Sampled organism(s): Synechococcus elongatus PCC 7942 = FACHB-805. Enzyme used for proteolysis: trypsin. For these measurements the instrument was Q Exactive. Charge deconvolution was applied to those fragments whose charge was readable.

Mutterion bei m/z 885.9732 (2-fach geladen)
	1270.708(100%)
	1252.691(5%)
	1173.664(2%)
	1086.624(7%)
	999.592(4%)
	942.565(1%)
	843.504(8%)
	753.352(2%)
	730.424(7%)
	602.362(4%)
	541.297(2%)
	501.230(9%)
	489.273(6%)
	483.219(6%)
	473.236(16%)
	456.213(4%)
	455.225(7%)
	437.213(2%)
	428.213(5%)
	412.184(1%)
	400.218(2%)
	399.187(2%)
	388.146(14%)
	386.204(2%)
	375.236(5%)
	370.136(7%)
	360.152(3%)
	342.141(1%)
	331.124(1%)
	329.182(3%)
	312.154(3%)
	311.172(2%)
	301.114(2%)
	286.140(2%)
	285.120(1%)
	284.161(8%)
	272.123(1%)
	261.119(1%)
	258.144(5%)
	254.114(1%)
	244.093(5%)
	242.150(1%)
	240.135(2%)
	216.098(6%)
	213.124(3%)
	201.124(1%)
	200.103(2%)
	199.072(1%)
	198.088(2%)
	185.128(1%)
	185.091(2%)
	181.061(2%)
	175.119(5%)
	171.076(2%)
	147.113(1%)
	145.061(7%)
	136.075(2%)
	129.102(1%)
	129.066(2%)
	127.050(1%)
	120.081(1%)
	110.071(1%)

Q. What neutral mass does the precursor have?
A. Using (m/z − 1.00728) × 2, the mass is 1769.932 Da.

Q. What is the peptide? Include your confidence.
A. SGAN[+0.9840]GIPSSGVIQINSIR (confidence 99%)

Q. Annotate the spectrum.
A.
ion	m/z
y1	175.12
y3	375.24
y4	489.27
y5	602.36
y6	730.42
y7	843.50
y8	942.57
y9	999.59
y10	1086.62
y11	1173.66
y12	1270.71
b2	145.06
b3	216.10
b4	331.12
b5	388.15
b6	501.23
y12-18	1252.69
b2-18	127.05
b3-18	198.09
b5-18	370.14
b6-18	483.22
a5	360.15
a6	473.24
int GA	129.07
int PS	185.09
int SI	201.12
int IQ	242.15
int GAN[+0.9840]	244.09
int PSS-18	254.11
int PSS	272.12
int N[+0.9840]GI	286.14
int GAN[+0.9840]G	301.11
int PSSGV	428.21
int PSSGVI	541.30

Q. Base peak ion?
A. The m/z 1270.708 peak is y12, meaning the last 12 residues (PSSGVIQINSIR), charge 1+.

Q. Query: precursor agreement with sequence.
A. Expected m/z 885.9709; deviation +2.6 ppm.

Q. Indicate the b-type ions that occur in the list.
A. b2, b3, b4, b5 and b6.